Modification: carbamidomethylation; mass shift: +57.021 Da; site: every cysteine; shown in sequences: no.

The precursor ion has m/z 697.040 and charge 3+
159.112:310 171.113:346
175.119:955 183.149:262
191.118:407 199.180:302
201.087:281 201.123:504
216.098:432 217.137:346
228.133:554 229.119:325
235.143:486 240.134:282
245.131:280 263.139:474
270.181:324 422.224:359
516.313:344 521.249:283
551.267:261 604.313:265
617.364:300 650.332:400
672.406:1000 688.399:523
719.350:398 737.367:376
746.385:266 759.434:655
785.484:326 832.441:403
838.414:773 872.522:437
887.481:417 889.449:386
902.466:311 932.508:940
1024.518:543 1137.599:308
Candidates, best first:
  NTDPILQAVLSVTSVETSSK: 0.90
Chemical formula: C89H153N23O34 | Theoretical neutral mass: 2088.0950 Da | Share of listed intensity explained: 22% | Source protein: Amidohydrolase family protein (SPO2810, Q5LPN8) | Species: Ruegeria pomeroyi | Order not fixed by the main ion series: N1-T2, D3-V9, S11-V12, T17-K20
Peaks accounted for:
159.112:310[n/a] 171.113:346[n/a]
175.119:955[n/a] 183.149:262[n/a]
191.118:407[n/a] 199.180:302[n/a]
201.087:281[n/a] 201.123:504[n/a]
216.098:432[b2] 217.137:346[n/a]
228.133:554[n/a] 229.119:325[n/a]
235.143:486[n/a] 240.134:282[n/a]
245.131:280[n/a] 263.139:474[n/a]
270.181:324[n/a] 422.224:359[y4]
516.313:344[n/a] 521.249:283[n/a]
551.267:261[y5] 604.313:265[n/a]
617.364:300[n/a] 650.332:400[y6]
672.406:1000[n/a] 688.399:523[n/a]
719.350:398[y7-H2O] 737.367:376[y7]
746.385:266[n/a] 759.434:655[n/a]
785.484:326[n/a] 832.441:403[n/a]
838.414:773[y8] 872.522:437[n/a]
887.481:417[n/a] 889.449:386[n/a]
902.466:311[n/a] 932.508:940[n/a]
1024.518:543[y10] 1137.599:308[y11]

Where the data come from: Species listed for the study: Alteromonas macleodii and Ruegeria pomeroyi DSS-3. Recorded for this sample: strain: DSS-3; material: cells; medium: acetate. Protein digestion was performed with trypsin. Instrument used: Orbitrap Fusion.